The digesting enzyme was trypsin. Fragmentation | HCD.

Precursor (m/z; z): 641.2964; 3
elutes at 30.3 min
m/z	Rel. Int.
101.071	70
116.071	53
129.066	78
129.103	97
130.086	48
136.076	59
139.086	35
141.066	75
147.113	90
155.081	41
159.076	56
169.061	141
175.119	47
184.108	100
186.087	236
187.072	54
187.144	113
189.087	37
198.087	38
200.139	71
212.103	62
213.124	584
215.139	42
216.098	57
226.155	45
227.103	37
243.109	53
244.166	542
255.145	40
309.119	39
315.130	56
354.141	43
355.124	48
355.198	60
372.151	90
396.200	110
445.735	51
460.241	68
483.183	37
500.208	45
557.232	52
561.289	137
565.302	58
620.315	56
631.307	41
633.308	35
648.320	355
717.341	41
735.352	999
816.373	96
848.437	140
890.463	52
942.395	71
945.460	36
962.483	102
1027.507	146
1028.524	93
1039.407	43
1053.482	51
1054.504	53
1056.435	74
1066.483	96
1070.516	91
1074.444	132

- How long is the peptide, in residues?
  Peptide length = 20 residues.

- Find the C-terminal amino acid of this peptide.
  Lysine, K.

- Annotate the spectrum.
  147.113 is y1, 244.166 is y2, 460.241 is y4, 561.289 is y5, 648.320 is y6, 735.352 is y7, 848.437 is y8, 962.483 is y9, 186.087 is b2, 243.109 is b3, 372.151 is b4, 500.208 is b5, 557.232 is b6, 1074.444 is b12, 129.103 is y1-H2O, 130.086 is y1-NH3, 226.155 is y2-H2O, 355.198 is y3-H2O, 717.341 is y7-H2O, 945.460 is y9-NH3, 169.061 is b2-NH3, 354.141 is b4-H2O, 355.124 is b4-NH3, 483.183 is b5-NH3, 942.395 is b11-H2O, 1056.435 is b12-H2O, 141.066 is int. TG-H2O, 159.076 is int. TG, 187.072 is int. GE, 189.087 is int. ST, 198.087 is int. TN-H2O, 216.098 is int. TN, 227.103 is int. EP, 315.130 is int. QGE, 101.071 is immonium Q

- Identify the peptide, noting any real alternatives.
  GQGEQGSTGGTNISSTSEPK [confident, 99%]

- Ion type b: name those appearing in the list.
  b2, b3, b4, b5, b6 and b12.